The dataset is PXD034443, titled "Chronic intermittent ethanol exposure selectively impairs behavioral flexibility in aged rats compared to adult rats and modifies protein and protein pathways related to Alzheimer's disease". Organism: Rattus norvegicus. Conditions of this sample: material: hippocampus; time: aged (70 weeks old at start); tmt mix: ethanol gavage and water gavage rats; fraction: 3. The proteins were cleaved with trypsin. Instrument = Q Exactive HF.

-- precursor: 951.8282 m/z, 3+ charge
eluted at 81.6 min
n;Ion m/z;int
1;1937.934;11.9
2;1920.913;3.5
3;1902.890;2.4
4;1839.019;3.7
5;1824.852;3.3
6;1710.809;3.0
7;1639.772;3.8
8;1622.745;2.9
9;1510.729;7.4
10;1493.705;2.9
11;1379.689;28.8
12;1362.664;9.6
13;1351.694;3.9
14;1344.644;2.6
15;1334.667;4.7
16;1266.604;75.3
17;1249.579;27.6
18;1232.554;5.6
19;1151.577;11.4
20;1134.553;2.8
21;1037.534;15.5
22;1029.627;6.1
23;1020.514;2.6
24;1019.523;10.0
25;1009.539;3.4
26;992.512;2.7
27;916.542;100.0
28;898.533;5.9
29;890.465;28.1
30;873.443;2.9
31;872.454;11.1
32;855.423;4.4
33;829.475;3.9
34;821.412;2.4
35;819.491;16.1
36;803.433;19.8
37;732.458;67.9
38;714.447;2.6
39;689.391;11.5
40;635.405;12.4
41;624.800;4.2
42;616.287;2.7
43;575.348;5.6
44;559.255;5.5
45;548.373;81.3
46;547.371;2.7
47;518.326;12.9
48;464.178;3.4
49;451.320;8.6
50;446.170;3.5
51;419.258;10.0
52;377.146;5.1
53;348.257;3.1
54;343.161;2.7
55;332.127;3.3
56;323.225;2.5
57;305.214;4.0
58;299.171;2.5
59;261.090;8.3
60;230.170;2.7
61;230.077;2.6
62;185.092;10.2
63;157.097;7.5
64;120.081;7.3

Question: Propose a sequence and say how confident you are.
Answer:
- (tmtpro)-NVGNNSFNDIMEANLPSPSPK(tmtpro) 99%

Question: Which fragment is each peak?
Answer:
y1	451.320
y2	548.373
y3	635.405
y4	732.458
y5	819.491
y6	916.542
y7	1029.627
b1	419.258
b2	518.326
b3	575.348
b4	689.391
b5	803.433
b6	890.465
b7	1037.534
b8	1151.577
b9	1266.604
b10	1379.689
b11	1510.729
b12	1639.772
b13	1710.809
b14	1824.852
b15	1937.934
y4-H2O	714.447
y6-H2O	898.533
b6-H2O	872.454
b6-NH3	873.443
b7-H2O	1019.523
b7-NH3	1020.514
b8-NH3	1134.553
b9-NH3	1249.579
b10-NH3	1362.664
b11-NH3	1493.705
b12-NH3	1622.745
b15-NH3	1920.913
a7	1009.539
a10	1351.694
internal-VG	157.097
internal-PS	185.092
internal-ND	230.077
internal-ME	261.090
internal-ANL	299.171
internal-MEA	332.127
internal-NDI	343.161
internal-FND	377.146
internal-MEAN	446.170
internal-SFND	464.178
imm F	120.081
intact tag	305.214

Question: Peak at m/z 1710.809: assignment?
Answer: Identity of m/z 1710.809: b13 - the first 13 residues (NVGNNSFNDIMEA), charge 1+.

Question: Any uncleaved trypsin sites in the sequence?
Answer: Count: 0.